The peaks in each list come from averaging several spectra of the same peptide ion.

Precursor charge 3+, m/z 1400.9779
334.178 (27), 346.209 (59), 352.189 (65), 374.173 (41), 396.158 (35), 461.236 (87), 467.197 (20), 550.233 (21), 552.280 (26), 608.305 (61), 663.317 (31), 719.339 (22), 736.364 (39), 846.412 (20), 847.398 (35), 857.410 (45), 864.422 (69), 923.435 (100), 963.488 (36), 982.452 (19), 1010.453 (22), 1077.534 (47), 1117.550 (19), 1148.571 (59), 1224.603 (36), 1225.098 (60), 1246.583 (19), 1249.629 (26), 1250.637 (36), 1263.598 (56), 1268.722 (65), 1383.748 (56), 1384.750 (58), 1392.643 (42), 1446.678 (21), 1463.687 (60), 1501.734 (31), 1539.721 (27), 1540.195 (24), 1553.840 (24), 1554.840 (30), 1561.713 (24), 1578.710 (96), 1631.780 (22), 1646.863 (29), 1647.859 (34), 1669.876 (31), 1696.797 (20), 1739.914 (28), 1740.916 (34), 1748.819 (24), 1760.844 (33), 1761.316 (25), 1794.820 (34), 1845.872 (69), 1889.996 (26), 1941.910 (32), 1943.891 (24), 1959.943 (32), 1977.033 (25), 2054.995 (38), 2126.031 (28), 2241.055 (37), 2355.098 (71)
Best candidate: TMYATLEEAIDAAREEFLADN(deam)PGIDAEDANVQQFN(deam)AQK
Estimated confidence: high, 99%
Modified residues: deamidation on N21 and deamidation on N35; Formula: C180H274N46O68S; Protein's organism: Escherichia coli; Order not shown by the fragments: T1-Y3, T5-E8, D11-A12, A13-E16, A36-K38
Labelled peaks:
- y(3), 346.21
- b(3), 396.16
- y(4), 461.24
- b(4), 467.20
- b(5)-H2O, 550.23
- y(5), 608.31
- b(6)-H2O, 663.32
- y(6)-NH3, 719.34
- y(6), 736.36
- y(15)^2, 846.41
- y(7)-NH3, 847.40
- y(7), 864.42
- y(17)^2, 923.44
- y(8), 963.49
- a(9), 982.45
- b(9), 1010.45
- y(9), 1077.53
- y(10), 1148.57
- y(11)-NH3, 1246.58
- y(11), 1263.60
- y(12), 1392.64
- y(26)^2, 1446.68
- y(13), 1463.69
- y(28)^2, 1539.72
- y(14), 1578.71
- y(30)^2, 1631.78
- y(16), 1748.82
- b(16), 1794.82
- y(17), 1845.87
- b(17), 1941.91
- y(18)-NH3, 1943.89
- b(18), 2055.00
- b(19), 2126.03
- b(20), 2241.06

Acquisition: Material from Escherichia coli was analysed. Fragmented using HCD.